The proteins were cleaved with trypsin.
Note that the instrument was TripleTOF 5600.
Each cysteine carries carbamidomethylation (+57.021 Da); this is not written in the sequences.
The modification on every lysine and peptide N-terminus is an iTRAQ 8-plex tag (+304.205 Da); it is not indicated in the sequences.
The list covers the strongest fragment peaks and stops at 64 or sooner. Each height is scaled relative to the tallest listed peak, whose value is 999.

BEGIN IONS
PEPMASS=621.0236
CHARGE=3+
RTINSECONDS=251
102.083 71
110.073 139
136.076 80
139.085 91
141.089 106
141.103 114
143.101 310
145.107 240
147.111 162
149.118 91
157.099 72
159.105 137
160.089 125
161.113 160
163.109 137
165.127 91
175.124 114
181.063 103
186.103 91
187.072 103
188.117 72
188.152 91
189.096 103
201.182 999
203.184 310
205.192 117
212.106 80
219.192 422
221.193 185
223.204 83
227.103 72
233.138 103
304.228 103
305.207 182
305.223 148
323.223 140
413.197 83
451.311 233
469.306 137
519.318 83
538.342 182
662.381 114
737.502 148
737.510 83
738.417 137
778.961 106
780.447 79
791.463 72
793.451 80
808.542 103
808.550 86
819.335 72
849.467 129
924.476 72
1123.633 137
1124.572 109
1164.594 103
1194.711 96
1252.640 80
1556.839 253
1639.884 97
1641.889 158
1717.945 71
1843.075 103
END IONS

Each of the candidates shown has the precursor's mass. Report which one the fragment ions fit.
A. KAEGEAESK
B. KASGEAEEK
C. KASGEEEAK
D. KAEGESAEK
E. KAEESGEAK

A, namely KAEGEAESK. Matched fragment ions of the b and y series: 10 for A, 5 for B, 5 for C, 7 for D and 6 for E.

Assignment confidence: 0.99
Peaks accounted for: y(1) (451.311); b(3)(2+) (469.306); y(2) (538.342); b(7)(2+) (662.381); b(1) (737.510); y(4) (738.417); b(2) (808.550); y(5)-H2O (849.467); y(6) (924.476); y(8) (1124.572); b(6) (1194.711)